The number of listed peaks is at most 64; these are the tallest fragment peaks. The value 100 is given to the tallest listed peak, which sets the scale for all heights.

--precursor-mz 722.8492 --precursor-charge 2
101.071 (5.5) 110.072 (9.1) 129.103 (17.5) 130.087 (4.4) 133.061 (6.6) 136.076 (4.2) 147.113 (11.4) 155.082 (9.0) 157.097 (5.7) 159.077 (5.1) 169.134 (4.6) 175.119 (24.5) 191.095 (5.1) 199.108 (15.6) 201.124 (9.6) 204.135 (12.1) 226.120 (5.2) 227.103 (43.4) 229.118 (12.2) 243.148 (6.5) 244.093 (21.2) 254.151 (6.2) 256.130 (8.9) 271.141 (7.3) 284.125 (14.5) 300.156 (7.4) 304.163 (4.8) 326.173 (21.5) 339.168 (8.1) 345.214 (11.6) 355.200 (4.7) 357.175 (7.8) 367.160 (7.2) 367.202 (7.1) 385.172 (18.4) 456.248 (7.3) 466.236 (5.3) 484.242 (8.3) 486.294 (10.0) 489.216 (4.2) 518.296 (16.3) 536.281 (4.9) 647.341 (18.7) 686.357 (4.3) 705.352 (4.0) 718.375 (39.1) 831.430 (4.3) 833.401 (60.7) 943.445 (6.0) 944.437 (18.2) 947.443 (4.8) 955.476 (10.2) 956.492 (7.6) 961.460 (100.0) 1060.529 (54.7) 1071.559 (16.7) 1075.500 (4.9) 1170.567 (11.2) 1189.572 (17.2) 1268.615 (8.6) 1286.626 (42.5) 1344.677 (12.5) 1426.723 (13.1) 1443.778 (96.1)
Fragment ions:
ion	m/z
y1 +K	147.113
y2 +G	204.135
y3 +Y	367.202
y6 +TAF	686.357
y7 +M(ox)	833.401
y8 +N	947.443
y9 +Q	1075.500
b2 +VG	157.097
b4 +GG	271.141
y1-NH3	130.087
a2	129.103
a4	243.148
Q immonium	101.071
Y immonium	136.076
Likeliest peptide: VGGGVQNM(ox)TAFYGK
Confidence in the match: very likely, 90%
Runners-up: none in contention
Molecular formula: C63H97N17O20S | Calculated monoisotopic mass: 1443.6816 Da | Bonds covered: 9 of 13 | Source protein: phospholipase C (plcN2, A0ABY3YY99) | Taxon: Streptomyces rimosus | Observed mass: 1443.684 Da | Order taken from the database: V1-G2, T9-F11

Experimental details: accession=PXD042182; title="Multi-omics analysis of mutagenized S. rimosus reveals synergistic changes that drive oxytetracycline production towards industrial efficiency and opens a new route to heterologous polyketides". This one is from Streptomyces rimosus subsp. rimosus. Sample details: material: cells. The protein sample was treated with trypsin for digestion. The measurements were made on Q Exactive HF. The peak lists were processed by MaxQuant, which moves fragments of known charge to their 1+ m/z.